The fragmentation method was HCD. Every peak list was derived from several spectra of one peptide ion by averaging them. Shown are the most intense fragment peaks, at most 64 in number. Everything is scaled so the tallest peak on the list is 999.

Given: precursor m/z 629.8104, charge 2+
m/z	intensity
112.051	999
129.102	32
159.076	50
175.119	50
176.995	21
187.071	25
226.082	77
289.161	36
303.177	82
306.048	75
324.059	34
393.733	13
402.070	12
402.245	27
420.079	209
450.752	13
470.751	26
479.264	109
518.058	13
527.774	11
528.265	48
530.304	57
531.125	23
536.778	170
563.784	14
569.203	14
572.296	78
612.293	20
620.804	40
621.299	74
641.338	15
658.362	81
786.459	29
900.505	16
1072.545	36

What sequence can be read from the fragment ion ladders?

Since the precursor at m/z 629.8104 has charge 2+, its neutral mass is 1257.606 Da.

Take water plus a proton (19.018) as the start and read the y series from the C-terminus:
y1 175.119: +156.101 = R
y2 289.161: +114.042 = N
y3 402.245: +113.084 = L/I
y4 530.304: +128.059 = Q
y5 658.362: +128.058 = Q
y6 786.459: +128.097 = K
y7 900.505: +114.046 = N
y9 1072.545: +172.040 = a gap (could be D + G, in either order)
Intact peptide (MH+) less the final y ion: 186.07 = a gap (could be W, or A + D, or E + G, in either order)

So far the sequence reads [186.07 Da][172.040 Da]NKQQLNR, with masses in place of the unread parts. Read L as L or I.

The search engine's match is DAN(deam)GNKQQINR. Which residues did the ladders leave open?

186.07 Da is DA, whose residues add up to 186.064.
172.040 Da is N(deam)G, whose residues add up to 172.048.
The peptide's calculated mass is 1257.606 Da.

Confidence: almost certain
Fragment assignments:
- 159.076: a(2)
- 175.119: y(1)
- 187.071: b(2)
- 289.161: y(2)
- 393.733: y(6)^2+
- 402.245: y(3)
- 450.752: y(7)^2+
- 470.751: y(8)-NH3^2+
- 479.264: y(8)^2+
- 528.265: y(9)-NH3^2+
- 530.304: y(4)
- 536.778: y(9)^2+
- 563.784: y(10)-NH3^2+
- 572.296: y(10)^2+
- 620.804: parent-H2O^2+
- 621.299: parent-NH3^2+
- 641.338: y(5)-NH3
- 658.362: y(5)
- 786.459: y(6)
- 900.505: y(7)
- 1072.545: y(9)